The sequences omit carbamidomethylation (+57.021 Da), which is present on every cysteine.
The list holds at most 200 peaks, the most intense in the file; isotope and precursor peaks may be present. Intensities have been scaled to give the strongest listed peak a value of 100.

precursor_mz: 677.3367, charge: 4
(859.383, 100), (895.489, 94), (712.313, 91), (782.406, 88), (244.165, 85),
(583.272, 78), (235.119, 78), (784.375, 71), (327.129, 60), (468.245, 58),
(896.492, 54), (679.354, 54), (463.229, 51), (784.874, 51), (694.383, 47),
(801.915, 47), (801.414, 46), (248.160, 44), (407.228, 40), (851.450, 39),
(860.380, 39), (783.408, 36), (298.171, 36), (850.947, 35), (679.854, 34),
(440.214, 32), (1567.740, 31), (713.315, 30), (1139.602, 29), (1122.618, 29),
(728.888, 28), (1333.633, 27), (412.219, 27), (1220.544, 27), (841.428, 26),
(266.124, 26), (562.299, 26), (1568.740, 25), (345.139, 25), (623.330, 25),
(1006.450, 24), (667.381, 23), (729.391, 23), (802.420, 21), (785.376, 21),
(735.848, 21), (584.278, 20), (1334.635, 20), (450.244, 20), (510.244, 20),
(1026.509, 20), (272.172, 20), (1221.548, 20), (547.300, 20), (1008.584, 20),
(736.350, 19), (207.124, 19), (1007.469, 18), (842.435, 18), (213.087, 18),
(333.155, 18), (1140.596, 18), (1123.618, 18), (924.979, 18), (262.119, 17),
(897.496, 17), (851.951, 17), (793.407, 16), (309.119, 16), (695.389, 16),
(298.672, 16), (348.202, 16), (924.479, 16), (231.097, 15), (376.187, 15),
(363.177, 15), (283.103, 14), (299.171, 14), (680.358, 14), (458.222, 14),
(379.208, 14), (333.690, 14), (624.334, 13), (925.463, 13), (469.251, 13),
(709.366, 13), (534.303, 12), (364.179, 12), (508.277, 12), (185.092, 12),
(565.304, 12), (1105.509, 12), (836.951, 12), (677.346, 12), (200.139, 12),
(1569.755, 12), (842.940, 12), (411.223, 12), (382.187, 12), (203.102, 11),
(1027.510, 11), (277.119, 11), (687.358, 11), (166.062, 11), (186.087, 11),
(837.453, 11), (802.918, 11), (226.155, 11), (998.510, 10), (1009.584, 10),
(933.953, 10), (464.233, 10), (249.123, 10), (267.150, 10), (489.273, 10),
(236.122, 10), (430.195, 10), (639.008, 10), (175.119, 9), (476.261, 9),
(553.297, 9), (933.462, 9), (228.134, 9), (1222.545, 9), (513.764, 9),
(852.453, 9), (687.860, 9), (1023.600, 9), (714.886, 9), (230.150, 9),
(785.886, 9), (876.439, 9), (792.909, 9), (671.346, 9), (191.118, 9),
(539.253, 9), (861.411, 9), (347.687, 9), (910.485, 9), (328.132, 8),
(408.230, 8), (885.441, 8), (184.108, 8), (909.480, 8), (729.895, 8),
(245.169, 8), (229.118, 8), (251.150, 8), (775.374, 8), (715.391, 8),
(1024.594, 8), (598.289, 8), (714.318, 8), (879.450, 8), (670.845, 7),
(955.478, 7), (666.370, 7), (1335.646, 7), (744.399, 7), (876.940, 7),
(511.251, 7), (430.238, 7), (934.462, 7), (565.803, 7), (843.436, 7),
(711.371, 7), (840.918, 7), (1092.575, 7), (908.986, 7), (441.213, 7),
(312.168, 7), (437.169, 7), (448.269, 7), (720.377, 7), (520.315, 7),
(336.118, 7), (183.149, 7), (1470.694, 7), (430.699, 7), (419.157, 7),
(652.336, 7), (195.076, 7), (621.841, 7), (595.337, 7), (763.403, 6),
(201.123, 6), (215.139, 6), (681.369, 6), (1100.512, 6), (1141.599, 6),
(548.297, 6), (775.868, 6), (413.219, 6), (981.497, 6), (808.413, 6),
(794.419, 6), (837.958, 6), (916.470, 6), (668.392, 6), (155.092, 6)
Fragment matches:
| m/z | ion |
|---|---|
| 248.160 | y2 |
| 411.223 | y3 |
| 468.245 | y4 |
| 583.272 | y5 |
| 712.313 | y6 |
| 859.383 | y7 |
| 430.195 | y7++ |
| 1006.450 | y8 |
| 1105.509 | y9 |
| 1220.544 | y10 |
| 1333.633 | y11 |
| 1470.694 | y12 |
| 735.848 | y12++ |
| 1567.740 | y13 |
| 784.375 | y13++ |
| 840.918 | y14++ |
| 876.439 | y15++ |
| 933.462 | y16++ |
| 382.187 | b3 |
| 510.244 | b4 |
| 623.330 | b5 |
| 312.168 | b5++ |
| 347.687 | b6++ |
| 841.428 | b7 |
| 955.478 | b8 |
| 1026.509 | b9 |
| 513.764 | b9++ |
| 1139.602 | b10 |
| 687.358 | b12++ |
| 801.414 | b14++ |
| 850.947 | b15++ |
| 924.479 | b16++ |
| 230.150 | y2-H2O |
| 775.374 | y13-H2O++ |
| 412.219 | b7-H2O++ |
| 595.337 | a5 |
| 299.171 | internal NAL |
| 333.155 | internal AFN |
| 336.118 | internal DGY |
| 348.202 | internal LPH |
| 363.177 | internal PHQ |
| 379.208 | internal HQI |
| 437.169 | internal DGYT |
| 450.244 | internal HQIA |
| 463.229 | internal PHID |
| 476.261 | internal PHQI |
| 547.300 | internal PHQIA |
| 562.299 | internal PHIDV |
| 709.366 | internal PHIDVF |
| 430.699 | y7++ M+1 |
| 464.233 | internal PHID M+1 |
| 469.251 | y4 M+1 |
| 511.251 | b4 M+1 |
| 584.278 | y5 M+1 |
| 624.334 | b5 M+1 |
| 687.860 | b12++ M+1 |
| 713.315 | y6 M+1 |
| 714.318 | y6 M+2 |
| 736.350 | y12++ M+1 |
| 784.874 | y13++ M+1 |
| 785.376 | y13++ M+2 |
| 801.915 | b14++ M+1 |
| 802.420 | b14++ M+2 |
| 802.918 | b14++ M+3 |
| 842.435 | b7 M+1 |
| 843.436 | b7 M+2 |
| 851.450 | b15++ M+1 |
| 851.951 | b15++ M+2 |
| 852.453 | b15++ M+3 |
| 860.380 | y7 M+1 |
| 876.940 | y15++ M+1 |
| 924.979 | b16++ M+1 |
| 1027.510 | b9 M+1 |
| 1140.596 | b10 M+1 |
| 1141.599 | b10 M+2 |
| 1221.548 | y10 M+1 |
| 1222.545 | y10 M+2 |
| 1334.635 | y11 M+1 |
| 1335.646 | y11 M+2 |
| 1568.740 | y13 M+1 |
| 1569.755 | y13 M+2 |
Candidate: FPHQIAFNALPHIDVFFEDGYTK
Probability correct: 99%
Elemental formula: C130H180N30O34 | Precursor mass error: -3.7 ppm | Backbone bonds with an ion: 19 of 22 | Order not fixed by the main ion series: F1-H3, T22-K23

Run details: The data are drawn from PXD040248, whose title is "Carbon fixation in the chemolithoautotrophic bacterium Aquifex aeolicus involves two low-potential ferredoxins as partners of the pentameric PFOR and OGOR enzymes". The analysed material came from Aquifex aeolicus. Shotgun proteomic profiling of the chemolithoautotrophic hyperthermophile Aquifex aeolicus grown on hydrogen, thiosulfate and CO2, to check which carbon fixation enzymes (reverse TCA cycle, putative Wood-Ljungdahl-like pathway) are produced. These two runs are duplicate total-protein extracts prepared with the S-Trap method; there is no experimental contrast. The sample: strain: VF5; material: cells; medium: SME mineral medium with thiosulfate under H2/CO2; time: late exponential phase; extract: total protein extract (5% SDS), S-Trap digestion. The proteins had been digested by trypsin. Precursors were fragmented using HCD; instrument: Q Exactive.